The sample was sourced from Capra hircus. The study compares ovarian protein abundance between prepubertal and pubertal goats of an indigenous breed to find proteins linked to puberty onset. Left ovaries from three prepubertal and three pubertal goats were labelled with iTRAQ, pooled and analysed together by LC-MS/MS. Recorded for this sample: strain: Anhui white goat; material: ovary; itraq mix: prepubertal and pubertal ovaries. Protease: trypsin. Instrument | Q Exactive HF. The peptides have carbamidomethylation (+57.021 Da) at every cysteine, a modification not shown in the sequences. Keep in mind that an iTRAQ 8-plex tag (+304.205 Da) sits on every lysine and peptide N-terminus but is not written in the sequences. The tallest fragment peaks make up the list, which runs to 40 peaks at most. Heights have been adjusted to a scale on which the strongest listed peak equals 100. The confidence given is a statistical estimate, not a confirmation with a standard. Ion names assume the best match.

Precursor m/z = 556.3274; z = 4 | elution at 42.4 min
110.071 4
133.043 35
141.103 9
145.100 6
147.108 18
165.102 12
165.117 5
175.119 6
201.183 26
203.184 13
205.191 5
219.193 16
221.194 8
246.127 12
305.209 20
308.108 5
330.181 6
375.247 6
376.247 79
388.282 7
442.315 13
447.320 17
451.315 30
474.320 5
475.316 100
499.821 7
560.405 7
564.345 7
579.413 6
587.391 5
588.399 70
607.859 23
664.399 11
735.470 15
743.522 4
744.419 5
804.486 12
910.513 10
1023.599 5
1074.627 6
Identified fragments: 451.315 = y1+ +K, 442.315 = y2++ +K, 499.821 = y3++ +D, 564.345 = y4++ +E, 607.859 = y5++ +S, 664.399 = y6++ +L, 744.419 = y7++ +C, 376.247 = b1+ +A, 475.316 = b2+ +V, 588.399 = b3+ +L, 735.470 = b4+ +F, 447.320 = a2+, 560.405 = a3+, 133.043 = imm. C(cam), 305.209 = tag ion
Leading candidate: AVLFCLSEDKK - near certain
PTMs: only the fixed ones; Theoretical neutral mass: 2221.2909 Da; Precursor mass error: -4.7 ppm; Backbone bonds with an ion: 10 of 10; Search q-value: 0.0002; Observed mass: 2221.280 Da; Stretches of unproven order: none